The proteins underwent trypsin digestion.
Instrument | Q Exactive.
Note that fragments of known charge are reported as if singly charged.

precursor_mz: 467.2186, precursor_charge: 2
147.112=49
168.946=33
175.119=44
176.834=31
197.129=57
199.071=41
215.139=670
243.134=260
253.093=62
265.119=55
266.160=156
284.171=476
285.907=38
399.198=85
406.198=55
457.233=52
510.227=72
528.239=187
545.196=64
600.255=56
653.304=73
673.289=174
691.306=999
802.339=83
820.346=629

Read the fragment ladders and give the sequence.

Precursor neutral mass is 932.423 Da (m/z 467.2186, charge state 2+).

Series: y; read from: C-terminus; start: water plus a proton (19.018):
y1 147.112: +128.094 = K
y2 284.171: +137.059 = H
y3 399.198: +115.027 = D
y4 528.239: +129.041 = E
y5 691.306: +163.067 = Y
y6 820.346: +129.040 = E
Remaining mass between the last y ion and MH+: 113.08 = L/I

b series read N-terminus first; origin at a proton (1.007):
b2 243.134: +242.127 = a gap, perhaps E + L/I, or K + N
b3 406.198: +163.064 = Y

The matched peptide is LEYEDHK, calculated mass 932.424 Da. The mass differences alone cannot distinguish L from I.

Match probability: 0.99
Matched peaks:
691.31 y_5
215.14 a_2
820.35 y_6
284.17 y_2
243.13 b_2
528.24 y_4
673.29 y_5-H2O
266.16 y_2-H2O
399.20 y_3
802.34 y_6-H2O
510.23 y_4-H2O
545.20 internal YEDH
253.09 internal DH
406.20 b_3
147.11 y_1